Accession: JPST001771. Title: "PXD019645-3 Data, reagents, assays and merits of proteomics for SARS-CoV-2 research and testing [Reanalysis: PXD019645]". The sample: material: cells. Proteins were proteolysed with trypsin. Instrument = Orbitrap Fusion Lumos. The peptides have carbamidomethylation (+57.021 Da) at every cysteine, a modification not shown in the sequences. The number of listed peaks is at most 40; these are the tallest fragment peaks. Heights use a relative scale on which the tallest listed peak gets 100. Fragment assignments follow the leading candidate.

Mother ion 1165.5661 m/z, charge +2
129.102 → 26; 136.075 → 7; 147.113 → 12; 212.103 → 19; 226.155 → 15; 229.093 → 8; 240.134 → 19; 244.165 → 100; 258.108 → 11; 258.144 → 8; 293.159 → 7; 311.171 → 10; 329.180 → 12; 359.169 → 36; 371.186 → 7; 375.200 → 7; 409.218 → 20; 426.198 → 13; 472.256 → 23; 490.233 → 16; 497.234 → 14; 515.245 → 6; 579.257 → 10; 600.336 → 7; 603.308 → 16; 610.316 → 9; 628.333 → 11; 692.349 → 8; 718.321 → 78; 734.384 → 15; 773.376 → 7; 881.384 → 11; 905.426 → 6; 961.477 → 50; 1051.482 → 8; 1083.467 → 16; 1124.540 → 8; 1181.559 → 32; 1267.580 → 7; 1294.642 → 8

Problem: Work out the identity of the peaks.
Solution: 244.17 y2; 718.32 int(PNFIMD); 961.48 y8; 359.17 int(PNF); 1181.56 y10; 129.10 y1-H2O; 472.26 int(PNFI); 212.10 int(PN); 240.13 b2-H2O; 603.31 y5; 490.23 y4; 226.16 y2-H2O; 497.23 b5-H2O; 426.20 b4-H2O; 147.11 y1; 329.18 b3; 258.11 int(ADA); 628.33 b6; 311.17 b3-H2O; 610.32 b6-H2O; 258.14 b2; 1124.54 y9; 1294.64 y11; 136.08 immonium Y; 600.34 a6; 375.20 int(NFI); 773.38 b7-H2O; 905.43 b8; 515.25 b5

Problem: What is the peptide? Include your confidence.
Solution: EKADAIYNMIGYPNFIMDPK
Probability: 0.99

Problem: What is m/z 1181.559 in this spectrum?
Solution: It is y10 at m/z 1181.559: the last 10 residues (GYPNFIMDPK), charge 1+.